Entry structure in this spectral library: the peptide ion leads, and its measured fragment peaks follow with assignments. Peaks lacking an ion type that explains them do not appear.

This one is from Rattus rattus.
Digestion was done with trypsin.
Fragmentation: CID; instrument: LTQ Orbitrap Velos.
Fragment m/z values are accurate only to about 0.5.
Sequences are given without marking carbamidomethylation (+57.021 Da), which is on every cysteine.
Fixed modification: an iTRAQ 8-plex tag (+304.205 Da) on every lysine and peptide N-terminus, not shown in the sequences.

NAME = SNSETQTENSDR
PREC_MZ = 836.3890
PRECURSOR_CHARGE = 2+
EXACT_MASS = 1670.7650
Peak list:
950.1;100 = y(8)
1497.8;98 = b(11)
722.2;76 = b(4)
951.1;73 = y(8) M+1
1280.7;71 = y(11)
491.3;63 = y(4)
1498.7;62 = b(11) M+1
721.2;54 = y(6)
1281.7;42 = y(11) M+1
506.3;41 = b(2)
704.2;35 = y(6)-NH3 or b(4)-H2O
392.4;27 = b(1)
474.2;27 = y(4)-NH3
1480.8;25 = b(11)-NH3
620.3;23 = y(5)
593.3;23 = b(3)
1295.8;22 = b(9)
1263.6;20 = y(11)-NH3
723.2;20 = b(4) M+1
575.3;18 = b(3)-H2O
488.4;17 = b(2)-H2O
1479.8;17 = b(11)-H2O
Confidence: 99%

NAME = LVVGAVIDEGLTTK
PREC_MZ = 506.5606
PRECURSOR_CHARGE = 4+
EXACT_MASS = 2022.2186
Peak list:
517.4;100 = b(2)
591.0;79 = y(8)++
451.4;57 = y(1)
744.5;55 = b(5)
616.4;46 = b(3)
704.7;44 = y(11)++
552.3;41 = y(2)
478.7;39 = b(7)++
686.3;37 = b(11)++
640.6;32 = y(9)++
673.5;31 = b(4)
418.3;31 = b(1)
337.4;30 = b(4)++
308.9;24 = b(3)++
653.4;24 = y(3)
629.6;23 = b(10)++
276.9;23 = y(2)++
534.4;21 = y(7)++ or y(2)-H2O
327.3;19 = y(3)++
631.5;18 = y(9)-H2O++
745.5;17 = b(5) M+1
518.4;16 = b(2) M+1
736.4;15 = b(12)++
754.2;15 = y(12)++
843.6;13 = b(6)
667.1;12 = y(10)-H2O++
452.4;10 = y(1) M+1
676.2;9 = y(10)++
553.3;7 = y(2) M+1
674.4;7 = b(4) M+1
419.4;6 = b(1) M+1
654.5;6 = y(3) M+1
Confidence: 99%

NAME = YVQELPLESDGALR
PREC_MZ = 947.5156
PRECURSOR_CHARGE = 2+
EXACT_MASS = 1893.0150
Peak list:
957.3;100 = y(9)
824.4;99 = b(4)
1426.8;83 = y(13)
468.4;75 = b(1)
416.5;65 = y(4)
1427.9;56 = y(13) M+1
958.3;52 = y(9) M+1
1478.8;47 = b(10)
567.4;45 = b(2)
695.3;43 = b(3)
1327.9;42 = y(12)
1070.3;40 = y(10)
825.4;36 = b(4) M+1
1328.8;33 = y(12) M+1
1479.9;30 = b(10) M+1
618.4;25 = y(6)
440.5;20 = a(1)
909.4;18 = a(5)
469.4;14 = b(1) M+1
1276.9;13 = b(8)
796.4;12 = a(4)
417.4;12 = y(4) M+1
696.3;12 = b(3) M+1
747.3;11 = y(7)
568.4;10 = b(2) M+1
539.4;10 = a(2)
1277.9;9 = b(8) M+1
619.4;6 = y(6) M+1
Confidence: 99%

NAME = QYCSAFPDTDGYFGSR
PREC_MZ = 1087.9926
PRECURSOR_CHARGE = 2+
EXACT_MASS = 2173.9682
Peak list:
686.3;100 = y(6)
1114.5;89 = y(10)
1061.6;57 = b(6)
1273.6;54 = b(8)
902.5;50 = y(8)
1489.7;41 = b(10)
1115.6;38 = y(10) M+1
1274.7;36 = b(8) M+1
903.5;33 = y(8) M+1
687.4;28 = y(6) M+1
433.4;28 = b(1)
1490.8;28 = b(10) M+1
914.6;27 = b(5)
1742.9;25 = y(15)
1743.8;23 = y(15) M+1
1033.5;21 = a(6)
1062.6;20 = b(6) M+1
1261.6;19 = y(11)
1579.9;17 = y(14)
1419.6;16 = y(13)
756.5;15 = b(3)
596.4;13 = b(2)
896.5;13 = b(5)-H2O
1332.6;10 = y(12)
405.2;10 = a(1)
843.5;9 = b(4)
1333.7;8 = y(12) M+1
825.5;7 = b(4)-H2O
886.6;7 = a(5)
1691.9;7 = b(12)-H2O
739.5;7 = b(3)-NH3
Confidence: 99%

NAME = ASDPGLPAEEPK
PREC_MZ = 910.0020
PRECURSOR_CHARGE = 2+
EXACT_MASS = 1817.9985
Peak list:
1241.8;100 = y(9)
578.3;98 = b(3)
845.7;49 = b(6)
1242.9;47 = y(9) M+1
974.6;45 = y(6)
548.4;35 = y(2)
1253.7;20 = b(10)-H2O
1254.9;18 = b(10)-H2O M+1
376.5;15 = b(1)
877.4;14 = y(5)
1271.8;10 = b(10)
975.6;9 = y(6) M+1
1142.8;9 = b(9)
451.3;9 = y(1)
659.4;9 = y(3)-H2O
846.6;9 = b(6) M+1
579.5;8 = b(3) M+1
677.5;8 = y(3)
878.3;8 = y(5) M+1
1143.8;7 = b(9) M+1
732.6;5 = b(5)
348.3;5 = a(1)
1356.8;5 = y(10)
Confidence: 99%